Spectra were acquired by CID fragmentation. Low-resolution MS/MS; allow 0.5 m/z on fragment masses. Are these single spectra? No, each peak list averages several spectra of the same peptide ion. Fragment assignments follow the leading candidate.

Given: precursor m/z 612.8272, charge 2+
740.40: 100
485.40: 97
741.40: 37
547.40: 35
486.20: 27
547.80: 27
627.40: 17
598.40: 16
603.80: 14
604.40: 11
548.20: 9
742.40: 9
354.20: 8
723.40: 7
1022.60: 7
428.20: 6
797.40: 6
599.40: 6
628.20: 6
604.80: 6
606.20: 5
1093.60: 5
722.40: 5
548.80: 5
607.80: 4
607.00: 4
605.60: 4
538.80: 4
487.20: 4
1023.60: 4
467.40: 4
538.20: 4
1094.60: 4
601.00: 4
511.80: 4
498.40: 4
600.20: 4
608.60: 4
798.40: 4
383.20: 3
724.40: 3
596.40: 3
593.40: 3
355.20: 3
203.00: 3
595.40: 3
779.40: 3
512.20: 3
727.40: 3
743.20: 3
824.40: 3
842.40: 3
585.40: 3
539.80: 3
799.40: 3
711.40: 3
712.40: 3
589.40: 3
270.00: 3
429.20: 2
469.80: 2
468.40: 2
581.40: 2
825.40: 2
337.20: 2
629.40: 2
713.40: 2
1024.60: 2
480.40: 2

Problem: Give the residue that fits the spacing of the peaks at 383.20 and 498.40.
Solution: A gap of 115.20 fits aspartate (D), residue mass 115.03.

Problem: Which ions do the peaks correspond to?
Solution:
y4: 428.20
y5: 485.40
y6: 598.40
y7: 727.40
y8: 842.40
b3: 383.20
b4: 498.40
b5: 627.40
b6: 740.40
b7: 797.40
b9: 1022.60
b10: 1093.60
y6-NH3: 581.40
y8-H2O: 824.40
b4-H2O: 480.40
b6-H2O: 722.40
b6-NH3: 723.40
b7-H2O: 779.40
parent-H2O++: 603.80
y4 M+1: 429.20
y5 M+1: 486.20
b6-NH3 M+1: 724.40
b6 M+1: 741.40
b7 M+1: 798.40
b9 M+1: 1023.60
b10 M+1: 1094.60

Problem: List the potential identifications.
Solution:
- (+42.01)-LNIDEIGPQAL (confidence 0.99)

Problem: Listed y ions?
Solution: y4, y5, y6, y7 and y8.

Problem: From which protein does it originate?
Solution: Hemoglobin subunit beta-1 (ba1, Q90486), residues 19 to 29; it is shared, with other genes numbering 1.